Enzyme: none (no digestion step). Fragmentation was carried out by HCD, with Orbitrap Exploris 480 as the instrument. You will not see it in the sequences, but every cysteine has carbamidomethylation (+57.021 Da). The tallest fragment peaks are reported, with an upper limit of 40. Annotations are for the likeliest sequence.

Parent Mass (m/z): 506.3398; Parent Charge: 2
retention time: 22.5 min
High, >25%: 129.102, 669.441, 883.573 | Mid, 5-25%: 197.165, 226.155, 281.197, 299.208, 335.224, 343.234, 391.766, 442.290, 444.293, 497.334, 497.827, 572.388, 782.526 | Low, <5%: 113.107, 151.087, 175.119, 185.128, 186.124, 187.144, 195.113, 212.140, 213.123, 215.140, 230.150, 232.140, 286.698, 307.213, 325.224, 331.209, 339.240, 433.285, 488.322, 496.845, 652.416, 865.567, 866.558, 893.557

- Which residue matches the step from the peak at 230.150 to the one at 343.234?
  The residue mass of leucine or isoleucine (L/I) is 113.084, which matches the gap of 113.084.

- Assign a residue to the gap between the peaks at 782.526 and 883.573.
  The step is 101.047; threonine (T) has residue mass 101.048 and matches it.

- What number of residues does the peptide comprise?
  Peptide length = 9 residues.

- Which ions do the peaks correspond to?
  y6: 669.44
y8: 883.57
y7: 782.53
y6^2: 335.22
precursor-17^2: 497.83
y7^2: 391.77
precursor-18^2: 497.33
y5: 572.39
y4: 444.29
b3: 343.23
y8^2: 442.29
int(PK): 226.16
b2: 230.15
int(TL-28): 187.14
y6-17: 652.42
b2-18: 212.14
b3-18: 325.22
y1: 175.12
y3: 331.21
y8-18: 865.57
b2-17: 213.12
y8-18^2: 433.29
y2: 232.14
y5^2: 286.70
int(TL): 215.14
int(LPK): 339.24

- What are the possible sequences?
  KTLPKIVGR
Confidence: near certain
Not ruled out: n/a